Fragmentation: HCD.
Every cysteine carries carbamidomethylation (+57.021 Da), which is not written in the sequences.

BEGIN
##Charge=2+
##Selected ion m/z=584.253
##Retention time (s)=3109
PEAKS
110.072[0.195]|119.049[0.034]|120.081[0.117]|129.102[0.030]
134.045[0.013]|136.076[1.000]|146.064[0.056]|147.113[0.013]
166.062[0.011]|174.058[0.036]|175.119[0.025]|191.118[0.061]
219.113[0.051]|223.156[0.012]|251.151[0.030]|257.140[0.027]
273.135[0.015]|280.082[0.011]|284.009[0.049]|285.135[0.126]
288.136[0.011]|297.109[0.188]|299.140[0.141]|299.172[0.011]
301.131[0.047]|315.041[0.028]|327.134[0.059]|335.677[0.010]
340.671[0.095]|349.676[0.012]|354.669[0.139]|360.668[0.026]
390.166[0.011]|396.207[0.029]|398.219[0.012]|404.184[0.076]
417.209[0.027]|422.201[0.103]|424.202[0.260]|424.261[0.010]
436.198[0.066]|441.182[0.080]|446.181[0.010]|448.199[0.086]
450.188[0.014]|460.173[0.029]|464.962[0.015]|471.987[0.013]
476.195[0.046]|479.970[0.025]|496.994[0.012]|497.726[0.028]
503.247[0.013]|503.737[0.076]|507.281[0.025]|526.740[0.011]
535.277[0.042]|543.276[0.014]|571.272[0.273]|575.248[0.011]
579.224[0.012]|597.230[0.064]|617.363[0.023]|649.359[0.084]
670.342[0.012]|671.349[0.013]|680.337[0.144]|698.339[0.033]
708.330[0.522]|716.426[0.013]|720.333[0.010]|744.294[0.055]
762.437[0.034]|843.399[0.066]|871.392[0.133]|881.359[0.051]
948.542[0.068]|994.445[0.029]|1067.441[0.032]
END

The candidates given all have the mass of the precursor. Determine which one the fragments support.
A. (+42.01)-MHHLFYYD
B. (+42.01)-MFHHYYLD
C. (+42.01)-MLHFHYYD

C

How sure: 99%
Assigned peaks:
imm(Y)	136.076
b5	708.330
b4	571.272
b3	424.202
imm(H)	110.072
y2	297.109
a5	680.337
int YY-CO	299.140
b5^2	354.669
b6	871.392
int HF	285.135
imm(F)	120.081
int FHY	448.199
y6^2	441.182
a6	843.399
b6^2	436.198
y4	597.230
int YY	327.134
a1	146.064
y5	744.294
y6	881.359
int HY	301.131
int LHFH	535.277
b1	174.058
int LH	251.151
y3	460.173
y7	994.445
a3	396.207
y7^2	497.726
int HF-CO	257.140
int HY-CO	273.135
a4	543.276
y1	134.045
int LHF	398.219
int LH-CO	223.156
y4-H2O	579.224
p-H2O^2	575.248